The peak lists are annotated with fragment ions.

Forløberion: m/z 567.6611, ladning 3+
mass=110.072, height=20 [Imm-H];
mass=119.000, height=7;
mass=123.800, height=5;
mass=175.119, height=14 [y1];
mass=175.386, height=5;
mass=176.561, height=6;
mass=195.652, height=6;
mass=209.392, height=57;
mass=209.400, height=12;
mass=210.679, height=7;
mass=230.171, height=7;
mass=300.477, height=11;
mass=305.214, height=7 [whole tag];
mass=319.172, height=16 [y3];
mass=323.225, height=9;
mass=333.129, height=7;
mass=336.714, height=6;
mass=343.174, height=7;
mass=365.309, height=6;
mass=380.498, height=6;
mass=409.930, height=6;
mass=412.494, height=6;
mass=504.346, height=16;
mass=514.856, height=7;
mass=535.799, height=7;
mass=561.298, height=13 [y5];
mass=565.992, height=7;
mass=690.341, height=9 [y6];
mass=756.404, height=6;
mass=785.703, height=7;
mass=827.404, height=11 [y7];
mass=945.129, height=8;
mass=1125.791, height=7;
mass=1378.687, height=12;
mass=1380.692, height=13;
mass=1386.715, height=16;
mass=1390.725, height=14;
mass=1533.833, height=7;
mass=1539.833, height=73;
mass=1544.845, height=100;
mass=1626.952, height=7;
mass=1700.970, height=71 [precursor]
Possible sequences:
#1 [TMTpro]-HK[TMTpro]HEIESGR	0.90
Theoretical neutral mass: 1699.9615 Da
Share of listed intensity explained: 25%
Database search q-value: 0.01
Measured neutral mass: 1699.961 Da
Residues whose order the peaks leave open: H1-K2, I5-E6, S7-G8

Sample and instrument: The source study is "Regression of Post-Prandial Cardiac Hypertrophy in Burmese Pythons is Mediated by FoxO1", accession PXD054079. The biological material was derived from Python bivittatus. Recorded for this sample: material: heart ventricle tissue; mixed: pooled feeding timepoints (TMT multiplex). The enzyme used for digestion was trypsin. The instrument in this experiment was Q Exactive HF-X. The peak lists were processed by MaxQuant, which moves fragments of known charge to their 1+ m/z.